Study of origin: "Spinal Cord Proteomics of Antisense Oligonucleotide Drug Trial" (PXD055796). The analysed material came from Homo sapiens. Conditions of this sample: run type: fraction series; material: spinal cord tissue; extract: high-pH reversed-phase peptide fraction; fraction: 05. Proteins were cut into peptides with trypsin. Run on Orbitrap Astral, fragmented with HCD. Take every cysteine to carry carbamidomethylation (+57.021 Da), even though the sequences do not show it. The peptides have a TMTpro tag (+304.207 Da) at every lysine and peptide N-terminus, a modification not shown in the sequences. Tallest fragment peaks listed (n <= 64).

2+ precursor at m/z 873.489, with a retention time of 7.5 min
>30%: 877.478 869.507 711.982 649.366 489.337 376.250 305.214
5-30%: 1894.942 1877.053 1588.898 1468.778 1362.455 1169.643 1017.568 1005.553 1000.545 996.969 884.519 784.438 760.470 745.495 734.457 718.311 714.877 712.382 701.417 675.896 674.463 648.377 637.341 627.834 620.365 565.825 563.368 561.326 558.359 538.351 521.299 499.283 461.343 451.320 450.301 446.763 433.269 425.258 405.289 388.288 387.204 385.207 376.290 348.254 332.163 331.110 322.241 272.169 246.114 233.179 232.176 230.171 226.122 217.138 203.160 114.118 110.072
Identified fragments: {"y5": 869.507, "b3": 649.366, "b5": 877.478, "b1": 376.250, "tag ion": 305.214, "b2": 489.337, "y3": 701.417, "y2": 538.351, "a1": 348.254, "y1": 451.320, "a2": 461.343, "int. PAY": 332.163, "int. ICI": 387.204}
Likeliest peptide: AICIDPAYSK, 99%
PTMs: only the fixed ones
Molecular formula: C66[13C]14H130N14[15N]4O22S
Intensity explained: 43%
Source protein: Small glutamine-rich tetratricopeptide repeat-containing protein alpha (SGTA, O43765)
Neutral mass: 1744.963 Da
Order not shown by the fragments: I4-D5, P6-A7